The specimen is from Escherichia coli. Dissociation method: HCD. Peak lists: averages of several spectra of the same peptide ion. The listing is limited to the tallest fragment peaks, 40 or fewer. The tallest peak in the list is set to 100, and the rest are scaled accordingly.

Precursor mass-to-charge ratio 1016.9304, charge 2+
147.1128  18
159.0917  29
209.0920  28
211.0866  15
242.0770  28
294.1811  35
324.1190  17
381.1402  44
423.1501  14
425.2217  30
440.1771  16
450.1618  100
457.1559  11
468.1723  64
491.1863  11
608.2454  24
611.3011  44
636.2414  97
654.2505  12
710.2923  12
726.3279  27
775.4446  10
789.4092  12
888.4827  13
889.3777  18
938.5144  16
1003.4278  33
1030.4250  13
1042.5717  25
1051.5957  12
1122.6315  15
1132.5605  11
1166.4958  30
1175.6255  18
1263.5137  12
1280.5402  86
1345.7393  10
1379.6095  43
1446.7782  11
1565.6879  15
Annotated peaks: 147.1128 is y1, 159.0917 is W immonium, 209.0920 is b2, 294.1811 is y2, 324.1190 is b3, 381.1402 is b4, 425.2217 is y3, 440.1771 is a5, 450.1618 is b5-H2O, 468.1723 is b5, 611.3011 is y4, 636.2414 is b6-H2O, 654.2505 is b6, 726.3279 is y5, 1003.4278 is y7, 1030.4250 is b9, 1166.4958 is y8, 1263.5137 is y9-NH3, 1280.5402 is y9, 1379.6095 is y10, 1565.6879 is y11
Likeliest peptide: Q(pyro)PDGSWVNYNYDWMFK
Confidence in the match: 99%
Modifications: cyclisation to pyroglutamate on Q1 | Formula: C96H121N21O27S | Bonds covered: 13 of 15 | Protein's organism: Escherichia coli | Stretches of unproven order: Q1-P2, N10-Y11